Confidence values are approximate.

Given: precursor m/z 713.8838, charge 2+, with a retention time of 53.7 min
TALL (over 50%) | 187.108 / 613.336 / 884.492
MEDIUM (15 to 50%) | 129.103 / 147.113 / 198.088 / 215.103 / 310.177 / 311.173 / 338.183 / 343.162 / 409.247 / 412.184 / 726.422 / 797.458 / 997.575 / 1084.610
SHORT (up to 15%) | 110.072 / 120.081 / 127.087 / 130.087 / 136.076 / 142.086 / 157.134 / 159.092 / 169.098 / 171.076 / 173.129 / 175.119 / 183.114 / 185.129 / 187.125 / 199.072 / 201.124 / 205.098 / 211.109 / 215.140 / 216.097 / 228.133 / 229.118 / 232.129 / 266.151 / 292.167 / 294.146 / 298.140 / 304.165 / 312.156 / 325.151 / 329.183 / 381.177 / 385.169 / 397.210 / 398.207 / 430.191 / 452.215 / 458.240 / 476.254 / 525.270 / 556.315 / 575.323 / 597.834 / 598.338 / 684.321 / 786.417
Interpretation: DVQSLSALGFVYK 99%
Modifications: none
Formula: C66H103N15O20
Calculated mass: 1425.7504 Da
Explained intensity: 80%
Bonds covered: 11 of 12
Protein match: Interferon-induced protein with tetratricopeptide repeats 5 (IFIT5, Q13325)
Location: 434-446
Organism: Homo sapiens
Order taken from the database: D1-V2
Matched peaks:
mz,ion
120.081,imm(F)
129.103,y1-H2O
130.087,y1-NH3
136.076,imm(Y)
147.113,y1
157.134,internal AL-CO
173.129,internal SL-CO
183.114,internal SL-H2O
185.129,internal AL
187.108,a2
198.088,internal QS-H2O
201.124,internal SL
205.098,internal GF
215.103,b2
216.097,internal QS
228.133,internal VQ
292.167,y2-H2O
304.165,internal GFV
310.177,y2
311.173,internal QSL-H2O
325.151,b3-H2O
329.183,internal QSL
343.162,b3
409.247,y3
412.184,b4-H2O
430.191,b4
525.270,b5-H2O
556.315,y4
597.834,y11-H2O 2+
598.338,y11-H2O 2+ M+1
613.336,y5
684.321,b7-NH3
726.422,y6
797.458,y7
884.492,y8
997.575,y9
1084.610,y10

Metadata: Source organism: Homo sapiens. How were the ions fragmented? By HCD.